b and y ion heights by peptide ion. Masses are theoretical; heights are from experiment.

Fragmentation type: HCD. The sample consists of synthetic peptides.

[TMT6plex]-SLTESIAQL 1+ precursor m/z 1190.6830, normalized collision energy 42
317.202 100 b1
430.286 58 b2
531.334 57 b3
660.377 92 b4
747.409 63 b5
860.493 9 b6
931.530 3 b7

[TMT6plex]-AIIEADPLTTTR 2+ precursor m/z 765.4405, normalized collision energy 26
175.119 3 y1
301.207 8 b1
414.291 11 b2
527.375 7 b3
656.418 6 b4
688.399 100 y6
727.455 3 b5
803.426 2 y7
842.482 85 b6
874.463 5 y8
1003.505 5 y9
1052.619 2 b8
1116.589 8 y10
1153.667 1 b9
1229.674 6 y11

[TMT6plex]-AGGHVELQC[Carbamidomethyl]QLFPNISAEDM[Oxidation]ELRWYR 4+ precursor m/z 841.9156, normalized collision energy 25
276.658 12 b4++
326.192 12 b5++
390.714 58 b6++
447.256 42 b7++
511.285 62 b8++
535.266 4 y7++
552.309 12 b4
591.300 29 b9++
599.286 8 y14+++
648.309 4 y15+++
651.378 8 b5
655.330 58 b10++
711.872 67 b11++
780.420 17 b6
782.033 8 y18+++
785.406 29 b12++
824.719 4 y19+++
862.414 4 y20+++
893.504 12 b7
898.425 100 y14++
971.959 71 y15++
1021.563 12 b8
1028.501 46 y16++
1092.531 29 y17++
1172.546 54 y18++
1236.575 21 y19++
1293.117 8 y20++

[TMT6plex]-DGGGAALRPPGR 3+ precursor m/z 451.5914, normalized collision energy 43
165.100 3 y3++
175.119 100 y1
213.627 4 y4++
232.140 7 y2
329.193 29 y3
345.197 24 b1
383.738 4 y7++
402.219 8 b2
426.246 71 y4
459.240 18 b3
464.264 4 b8++
504.789 11 y11++
516.262 61 b4
561.317 2 b10++
587.299 62 b5
658.336 27 b6
771.420 5 b7

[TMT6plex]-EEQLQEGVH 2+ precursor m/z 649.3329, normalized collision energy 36
156.077 100 y1
255.145 8 y2
312.167 10 y3
359.213 7 b1
441.209 5 y4
488.255 9 b2
569.268 2 y5
616.314 27 b3
729.398 23 b4
857.457 19 b5
986.499 15 b6
1043.521 36 b7
1142.589 14 b8

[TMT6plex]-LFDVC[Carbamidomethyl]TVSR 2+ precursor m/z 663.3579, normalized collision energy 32
175.119 35 y1
262.151 6 y2
343.254 39 b1
361.219 5 y3
462.267 5 y4
490.323 12 b2
605.350 98 b3
622.298 9 y5
704.418 25 b4
721.366 100 y6
836.393 19 y7
864.449 16 b5
965.496 26 b6
983.461 52 y8
1064.565 12 b7
1151.597 18 b8

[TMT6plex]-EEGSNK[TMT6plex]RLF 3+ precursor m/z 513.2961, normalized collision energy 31
166.086 29 y1
279.170 13 y2
359.213 22 b1
396.768 6 y4++
435.271 3 y3
453.790 4 y5++
488.255 39 b2
525.817 100 y7++
545.277 21 b3
552.308 48 b6++
590.338 53 y8++
632.309 15 b4
686.901 13 b8++
746.352 7 b5

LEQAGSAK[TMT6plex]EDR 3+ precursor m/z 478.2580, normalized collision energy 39
175.119 50 y1
243.134 24 b2
290.146 23 y2
371.193 6 b3
388.727 13 y4++
419.188 6 y3
424.245 22 y5++
467.761 15 y6++
496.272 77 y7++
531.791 100 y8++
595.820 87 y9++
660.341 36 y10++
991.537 3 y7
1062.574 2 y8

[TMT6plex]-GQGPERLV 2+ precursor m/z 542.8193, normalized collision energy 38
118.086 6 y1
231.170 17 y2
287.192 15 b1
387.271 30 y3
415.250 32 b2
427.738 100 b6++
472.272 59 b3
484.280 16 b7++
569.324 3 b4
613.367 6 y5
670.388 26 y6
698.367 38 b5
798.447 7 y7

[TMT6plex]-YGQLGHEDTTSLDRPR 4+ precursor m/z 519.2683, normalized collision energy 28
175.119 7 y1
214.640 30 y3++
272.172 6 y2
372.212 2 y6++
393.234 4 b1
428.273 10 y3
442.885 72 y11+++
450.255 8 b2
461.892 26 y12+++
473.259 25 y8++
499.587 11 y13+++
507.764 20 b7++
530.773 38 y9++
561.280 3 y15+++
565.277 15 b8++
578.314 56 b3
595.294 100 y10++
601.634 3 b14+++
615.801 6 b9++
633.985 3 b15+++
663.823 42 y11++
691.398 15 b4
692.334 47 y12++
748.419 49 b5
748.876 9 y13++
823.897 13 b13++
841.416 3 y15++

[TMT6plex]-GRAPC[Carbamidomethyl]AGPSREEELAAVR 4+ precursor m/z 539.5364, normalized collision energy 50
175.119 100 y1
222.150 26 b2++
257.669 3 b3++
274.187 11 y2
287.192 11 b1
306.195 6 b4++
345.224 11 y3
386.210 10 b5++
387.207 3 y10+++
416.262 20 y4
421.729 8 b6++
443.293 3 b2
450.240 34 b7++
498.766 3 b8++
499.919 6 b12+++
529.346 20 y5
542.282 8 b9++
542.933 12 b13+++
580.307 5 y10++
580.628 3 b14+++
620.333 6 b10++
657.344 8 y12++
658.388 12 y6
692.863 5 y13++
771.413 3 b5
772.878 3 y14++
787.431 12 y7
813.896 3 b13++
821.404 3 y15++
870.438 4 b14++
899.472 8 b7
916.473 11 y8
941.476 4 b16++
1083.557 4 b9

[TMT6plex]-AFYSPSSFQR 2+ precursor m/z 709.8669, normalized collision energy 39
175.119 88 y1
301.207 100 b1
303.178 10 y2
448.276 70 b2
450.246 6 y3
537.278 7 y4
611.339 58 b3
624.310 5 y5
698.371 86 b4
721.363 34 y6
795.424 1 b5
808.395 27 y7
882.456 16 b6
969.488 22 b7
971.458 28 y8
1116.556 6 b8
1118.526 37 y9
1244.615 13 b9

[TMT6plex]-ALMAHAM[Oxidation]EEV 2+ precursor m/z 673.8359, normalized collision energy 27
301.207 1 b1
376.171 2 y3
377.218 8 b5++
412.736 16 b6++
414.291 2 b2
486.254 40 b7++
523.207 5 y4
545.332 4 b3
550.775 48 b8++
594.244 4 y5
615.296 100 b9++
616.369 10 b4
731.303 5 y6
753.428 16 b5
802.340 1 y7
824.465 12 b6
971.500 2 b7